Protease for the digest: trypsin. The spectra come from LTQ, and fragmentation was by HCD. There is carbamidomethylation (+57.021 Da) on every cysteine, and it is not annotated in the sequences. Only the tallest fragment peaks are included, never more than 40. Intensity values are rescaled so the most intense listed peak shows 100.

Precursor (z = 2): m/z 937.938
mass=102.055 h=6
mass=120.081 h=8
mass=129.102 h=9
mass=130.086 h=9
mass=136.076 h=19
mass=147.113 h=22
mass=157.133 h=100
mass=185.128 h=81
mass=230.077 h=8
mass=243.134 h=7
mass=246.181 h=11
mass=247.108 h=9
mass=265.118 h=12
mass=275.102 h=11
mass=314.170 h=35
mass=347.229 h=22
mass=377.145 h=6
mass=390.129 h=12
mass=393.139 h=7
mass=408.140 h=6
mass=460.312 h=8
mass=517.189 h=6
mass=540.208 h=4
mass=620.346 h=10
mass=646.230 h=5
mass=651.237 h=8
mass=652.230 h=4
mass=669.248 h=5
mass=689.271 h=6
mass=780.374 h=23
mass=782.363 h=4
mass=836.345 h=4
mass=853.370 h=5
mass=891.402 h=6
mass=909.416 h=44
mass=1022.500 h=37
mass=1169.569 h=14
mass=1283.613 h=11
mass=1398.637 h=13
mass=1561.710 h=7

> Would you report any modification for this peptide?
No, nothing to report.

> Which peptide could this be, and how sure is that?
AIEYDNFIECCLTVK, 99%

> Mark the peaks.
157.133  a2
185.128  b2
909.416  y7
1022.500  y8
314.170  b3
780.374  y6
147.113  y1
347.229  y3
136.076  immonium Y
1169.569  y9
1398.637  y11
390.129  internal EYD-H2O
246.181  y2
1283.613  y10
620.346  y5
130.086  y1-NH3
129.102  y1-H2O
120.081  immonium F
230.077  internal DN
460.312  y4
243.134  internal IE
1561.710  y12
393.139  internal YDN
408.140  internal EYD
891.402  y7-H2O
102.055  immonium E
377.145  internal DNF
689.271  b6-NH3
853.370  b7
836.345  b7-NH3
540.208  internal YDNF

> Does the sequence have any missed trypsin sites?
Zero.

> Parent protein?
Probable calcium-binding protein CML49 (CML49, Q8W4L0), residues 287 to 301 (not unique: other genes encoding it, 6).